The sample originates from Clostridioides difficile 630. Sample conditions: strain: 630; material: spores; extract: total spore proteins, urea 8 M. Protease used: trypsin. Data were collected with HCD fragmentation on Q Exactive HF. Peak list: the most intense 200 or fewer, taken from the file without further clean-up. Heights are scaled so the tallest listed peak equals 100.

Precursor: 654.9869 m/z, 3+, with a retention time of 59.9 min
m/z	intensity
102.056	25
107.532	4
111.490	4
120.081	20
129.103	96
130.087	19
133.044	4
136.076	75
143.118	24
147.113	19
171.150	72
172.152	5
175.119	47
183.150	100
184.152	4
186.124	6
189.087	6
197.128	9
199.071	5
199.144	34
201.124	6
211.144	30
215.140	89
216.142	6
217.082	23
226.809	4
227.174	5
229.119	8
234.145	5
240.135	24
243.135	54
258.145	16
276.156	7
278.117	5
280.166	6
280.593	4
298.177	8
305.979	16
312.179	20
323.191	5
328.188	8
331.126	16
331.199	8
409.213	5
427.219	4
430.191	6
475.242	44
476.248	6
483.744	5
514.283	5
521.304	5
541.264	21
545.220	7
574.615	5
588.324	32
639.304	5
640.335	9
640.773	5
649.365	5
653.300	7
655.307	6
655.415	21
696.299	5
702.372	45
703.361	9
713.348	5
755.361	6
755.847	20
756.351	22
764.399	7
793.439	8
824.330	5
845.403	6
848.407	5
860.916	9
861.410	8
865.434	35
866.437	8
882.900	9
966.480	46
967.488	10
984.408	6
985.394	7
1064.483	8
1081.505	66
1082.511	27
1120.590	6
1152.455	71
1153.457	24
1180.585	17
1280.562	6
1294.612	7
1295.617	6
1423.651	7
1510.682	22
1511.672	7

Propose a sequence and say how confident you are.
LEPISENVDTYNIYHR, very high

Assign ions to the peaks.
102.056 [imm. E], 136.076 [imm. Y], 175.119 [y1+], 183.150 [int(PI-CO)], 184.152 [int(PI-CO) isotope], 189.087 [int(SE-CO)], 199.071 [int(SE-H2O)], 201.124 [int(IS)], 211.144 [int(PI)], 215.140 [a2+], 216.142 [a2+ isotope], 217.082 [int(SE)], 243.135 [b2+], 280.166 [int(PIS-H2O)], 298.177 [int(PIS)], 312.179 [y2+], 331.126 [int(SEN)], 427.219 [int(EPIS)], 430.191 [int(SENV)], 475.242 [y3+], 476.248 [y3+ isotope], 483.744 [y7++], 541.264 [y8++], 588.324 [y4+], 639.304 [y10-NH3++], 640.335 [int(PISENV)], 702.372 [y5+], 755.847 [y12++], 756.351 [y12++ isotope], 848.407 [y6-NH3+], 860.916 [y14++], 861.410 [y14++ isotope], 865.434 [y6+], 866.437 [y6+ isotope], 966.480 [y7+], 967.488 [y7+ isotope], 1064.483 [y8-NH3+], 1081.505 [y8+], 1082.511 [y8+ isotope], 1180.585 [y9+], 1294.612 [y10+], 1295.617 [y10+ isotope], 1423.651 [y11+], 1510.682 [y12+], 1511.672 [y12+ isotope]

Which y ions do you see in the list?
y1, y2, y3, y4, y5, y6, y7, y8, y9, y10, y11, y12 and y14.

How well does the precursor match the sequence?
Theoretical m/z 654.9900; mass error -4.8 ppm.

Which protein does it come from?
Xylulose kinase (xylB, Q184Q1), residues 473 to 488.

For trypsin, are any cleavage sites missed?
None.